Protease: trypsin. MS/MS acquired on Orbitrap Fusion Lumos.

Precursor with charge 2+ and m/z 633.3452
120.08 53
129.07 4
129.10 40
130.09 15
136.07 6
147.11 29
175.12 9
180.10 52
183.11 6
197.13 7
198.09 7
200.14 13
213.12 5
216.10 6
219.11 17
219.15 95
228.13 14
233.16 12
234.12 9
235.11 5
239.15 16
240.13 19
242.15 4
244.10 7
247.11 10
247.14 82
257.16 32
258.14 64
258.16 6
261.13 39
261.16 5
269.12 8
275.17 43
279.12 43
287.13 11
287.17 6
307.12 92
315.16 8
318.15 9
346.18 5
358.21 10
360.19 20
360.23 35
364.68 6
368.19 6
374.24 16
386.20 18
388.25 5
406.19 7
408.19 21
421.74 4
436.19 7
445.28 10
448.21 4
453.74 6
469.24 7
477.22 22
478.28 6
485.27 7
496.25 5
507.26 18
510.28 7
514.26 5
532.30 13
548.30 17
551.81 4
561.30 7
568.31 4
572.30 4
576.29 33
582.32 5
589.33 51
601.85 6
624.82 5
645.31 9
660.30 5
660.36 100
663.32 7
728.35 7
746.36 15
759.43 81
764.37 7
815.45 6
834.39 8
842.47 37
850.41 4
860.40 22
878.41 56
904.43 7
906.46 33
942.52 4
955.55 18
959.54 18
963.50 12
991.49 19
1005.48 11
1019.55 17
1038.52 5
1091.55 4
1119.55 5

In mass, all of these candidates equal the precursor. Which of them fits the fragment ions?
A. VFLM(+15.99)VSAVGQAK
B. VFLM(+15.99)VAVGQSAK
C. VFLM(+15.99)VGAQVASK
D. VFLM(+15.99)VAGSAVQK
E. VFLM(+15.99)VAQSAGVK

D (VFLM(+15.99)VAGSAVQK). Counting the matched b and y ions gives 11 for A, 11 for B, 11 for C, 15 for D and 13 for E.

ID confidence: secure, 99%
Fragment matches: 120.08 is F immonium, 129.07 is int AG, 129.10 is y1-H2O, 130.09 is y1-NH3, 147.11 is y1, 198.09 is int AGS-H2O, 200.14 is int VQ-CO, 216.10 is int AGS, 219.11 is int M(+15.99)V-CO, 219.15 is a2, 228.13 is int VQ, 233.16 is int FL-CO, 247.11 is int M(+15.99)V, 247.14 is b2, 257.16 is y2-H2O, 258.14 is y2-NH3, 261.13 is int LM(+15.99), 261.16 is int FL, 275.17 is y2, 287.13 is int AGSA, 315.16 is int VAGS, 318.15 is int M(+15.99)VA, 360.19 is int LM(+15.99)V, 360.23 is b3, 374.24 is y3, 386.20 is int SAVQ, 408.19 is int FLM(+15.99), 421.74 is y9-CH4SO++, 445.28 is y4, 453.74 is y9++, 478.28 is y10-CH4SO++, 507.26 is b4, 510.28 is y10++, 532.30 is y5, 572.30 is y6-NH3, 589.33 is y6, 660.36 is y7, 759.43 is y8, 842.47 is y9-CH4SO, 906.46 is y9, 955.55 is y10-CH4SO, 1019.55 is y10